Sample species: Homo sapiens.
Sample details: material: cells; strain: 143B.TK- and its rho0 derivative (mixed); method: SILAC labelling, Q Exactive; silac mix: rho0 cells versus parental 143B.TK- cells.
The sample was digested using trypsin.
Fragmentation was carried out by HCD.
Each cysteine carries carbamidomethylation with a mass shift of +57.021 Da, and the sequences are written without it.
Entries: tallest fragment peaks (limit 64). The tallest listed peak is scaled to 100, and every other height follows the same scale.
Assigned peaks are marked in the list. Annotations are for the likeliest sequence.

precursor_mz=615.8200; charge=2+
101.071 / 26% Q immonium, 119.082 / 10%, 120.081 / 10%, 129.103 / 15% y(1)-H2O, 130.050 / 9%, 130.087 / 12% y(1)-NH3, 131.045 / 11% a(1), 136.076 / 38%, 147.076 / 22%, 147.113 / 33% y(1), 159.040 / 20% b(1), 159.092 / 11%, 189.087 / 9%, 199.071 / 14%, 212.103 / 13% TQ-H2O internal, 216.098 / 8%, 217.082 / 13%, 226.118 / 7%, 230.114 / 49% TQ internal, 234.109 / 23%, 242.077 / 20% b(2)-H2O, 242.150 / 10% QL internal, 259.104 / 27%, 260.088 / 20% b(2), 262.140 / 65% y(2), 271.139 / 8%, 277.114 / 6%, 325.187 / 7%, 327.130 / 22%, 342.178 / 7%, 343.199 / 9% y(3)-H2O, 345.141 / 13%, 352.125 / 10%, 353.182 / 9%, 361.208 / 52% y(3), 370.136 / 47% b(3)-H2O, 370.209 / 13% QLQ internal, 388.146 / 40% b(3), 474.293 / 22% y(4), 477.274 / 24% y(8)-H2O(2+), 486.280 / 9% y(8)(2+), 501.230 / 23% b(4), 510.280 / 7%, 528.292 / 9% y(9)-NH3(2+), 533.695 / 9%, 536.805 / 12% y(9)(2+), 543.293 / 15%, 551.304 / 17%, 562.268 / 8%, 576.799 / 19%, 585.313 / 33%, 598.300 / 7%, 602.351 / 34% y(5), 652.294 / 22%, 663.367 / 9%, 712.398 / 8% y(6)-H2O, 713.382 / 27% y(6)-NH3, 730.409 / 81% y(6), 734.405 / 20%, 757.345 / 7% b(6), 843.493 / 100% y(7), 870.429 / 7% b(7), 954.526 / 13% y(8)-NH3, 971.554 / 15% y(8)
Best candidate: [+43.0058]-DTQLQQIVDK
Est. probability: 0.99
Chemical formula: C51H87N15O20
Theoretical neutral mass: 1229.6252 Da
Backbone bonds with an ion: 9 of 9
Protein match: Calcineurin subunit B type 1 (PPP3R1, P63098)
Protein positions: 126-135
Species: Homo sapiens
Precursor neutral mass: 1229.625 Da
Stretches of unproven order: none